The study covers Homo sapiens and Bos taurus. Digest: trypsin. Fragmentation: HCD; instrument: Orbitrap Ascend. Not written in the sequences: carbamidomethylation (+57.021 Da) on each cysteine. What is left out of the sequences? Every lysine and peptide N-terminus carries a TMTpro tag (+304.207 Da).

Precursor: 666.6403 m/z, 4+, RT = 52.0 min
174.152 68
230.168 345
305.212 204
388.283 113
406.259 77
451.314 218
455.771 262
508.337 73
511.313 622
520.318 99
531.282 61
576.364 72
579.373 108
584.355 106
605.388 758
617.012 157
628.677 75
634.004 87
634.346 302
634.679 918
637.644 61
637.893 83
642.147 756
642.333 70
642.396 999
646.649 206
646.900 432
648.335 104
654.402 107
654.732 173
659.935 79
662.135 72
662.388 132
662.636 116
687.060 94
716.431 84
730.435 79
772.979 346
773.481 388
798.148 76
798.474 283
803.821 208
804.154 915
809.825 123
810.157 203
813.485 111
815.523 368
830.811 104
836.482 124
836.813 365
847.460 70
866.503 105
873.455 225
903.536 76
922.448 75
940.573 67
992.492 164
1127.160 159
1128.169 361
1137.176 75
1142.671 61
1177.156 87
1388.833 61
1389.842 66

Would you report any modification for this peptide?
Yes. What should be reported: phosphorylation on S4.

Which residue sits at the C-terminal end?
That is lysine (K).

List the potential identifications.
{"TNKS[Phospho]PEAKPLPGK": "secure, 99%"}

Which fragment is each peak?
* 305.212 = cleaved tag
* 406.259 = b1
* 451.314 = y1
* 508.337 = y2
* 511.313 = b4-98(2+)
* 605.388 = y3
* 617.012 = b8(3+)
* 642.147 = parent-98(4+)
* 642.396 = parent-98(4+) M+1
* 659.935 = y7(2+)
* 662.135 = parent-18(4+)
* 662.388 = parent-17(4+)
* 662.636 = parent-17(4+) M+1
* 687.060 = b10(3+)
* 730.435 = internal-PEAK
* 772.979 = y9(2+)
* 773.481 = y9(2+) M+1
* 815.523 = y5
* 940.573 = internal-PEAKPL